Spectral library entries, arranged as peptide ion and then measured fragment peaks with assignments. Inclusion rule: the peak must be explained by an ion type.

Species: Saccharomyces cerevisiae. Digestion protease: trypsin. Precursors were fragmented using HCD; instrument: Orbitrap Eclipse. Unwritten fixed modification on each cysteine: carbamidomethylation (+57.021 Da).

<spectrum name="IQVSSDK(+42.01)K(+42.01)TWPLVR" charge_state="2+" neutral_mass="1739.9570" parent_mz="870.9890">
<mz_array>175.12 183.15 211.15 225.12 242.15 274.19 341.22 387.27 484.33 630.31 670.41 771.45 805.44 861.98 941.56 1111.66 1226.69 1313.72 1400.76 1499.83</mz_array>
<intensity_array>26.42 6.76 7.43 16.31 93.07 6.10 17.04 6.65 79.54 6.52 34.94 40.75 7.14 6.90 32.08 32.91 24.46 42.33 100.00 77.88</intensity_array>
<ion>"y1" "int. PL-CO" "int. PL" "b2-NH3" "b2" "y2" "b3" "y3" "y4" "b6" "y5" "y6" "y13-H2O++" "precursor-H2O++" "y7" "y8" "y9" "y10" "y11" "y12"</ion>
</spectrum>
Posterior probability: 90%

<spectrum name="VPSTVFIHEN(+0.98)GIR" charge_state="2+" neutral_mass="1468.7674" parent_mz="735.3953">
<mz_array>175.12 197.13 345.23 367.20 385.21 460.25 589.30 637.33 685.86 726.35 839.44 986.51 1085.58 1273.66</mz_array>
<intensity_array>53.41 20.51 58.16 22.74 29.08 20.80 20.13 23.26 97.93 77.38 47.88 100.00 28.82 43.78</intensity_array>
<ion>"y1" "b2" "y3" "b4-H2O" "b4" "y4" "y5" "y11++" "y12++" "y6" "y7" "y8" "y9" "y11"</ion>
</spectrum>
Posterior probability: 99%